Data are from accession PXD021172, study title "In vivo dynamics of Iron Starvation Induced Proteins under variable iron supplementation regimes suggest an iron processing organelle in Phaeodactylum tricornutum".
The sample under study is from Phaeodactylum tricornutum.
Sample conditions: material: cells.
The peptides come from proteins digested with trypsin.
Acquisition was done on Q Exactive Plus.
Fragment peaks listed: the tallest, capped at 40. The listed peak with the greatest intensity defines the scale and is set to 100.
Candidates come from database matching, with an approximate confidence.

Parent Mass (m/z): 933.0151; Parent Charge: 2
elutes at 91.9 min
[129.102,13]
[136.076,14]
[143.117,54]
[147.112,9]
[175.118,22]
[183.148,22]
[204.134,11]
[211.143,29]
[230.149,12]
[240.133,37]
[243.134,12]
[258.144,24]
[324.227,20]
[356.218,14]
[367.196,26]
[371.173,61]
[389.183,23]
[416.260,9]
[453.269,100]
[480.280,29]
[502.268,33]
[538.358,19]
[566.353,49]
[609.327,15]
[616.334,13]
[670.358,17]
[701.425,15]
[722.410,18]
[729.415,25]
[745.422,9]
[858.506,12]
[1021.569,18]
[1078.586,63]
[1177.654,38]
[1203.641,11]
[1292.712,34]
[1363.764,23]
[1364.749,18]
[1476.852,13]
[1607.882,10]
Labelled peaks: [(175.12, "y1"), (416.26, "y4"), (745.42, "y7"), (858.51, "y8"), (1021.57, "y9"), (1078.59, "y10"), (1177.65, "y11"), (1607.88, "y15"), (258.14, "b2"), (722.41, "y14-NH3++"), (240.13, "b2-H2O"), (670.36, "b6-H2O"), (143.12, "a1"), (230.15, "a2"), (136.08, "Imm-Y")]
Leading candidate: (+57.02)-ISM(+15.99)LAVVGYLVTEAGIR [possible]
Observed mass: 1864.016 Da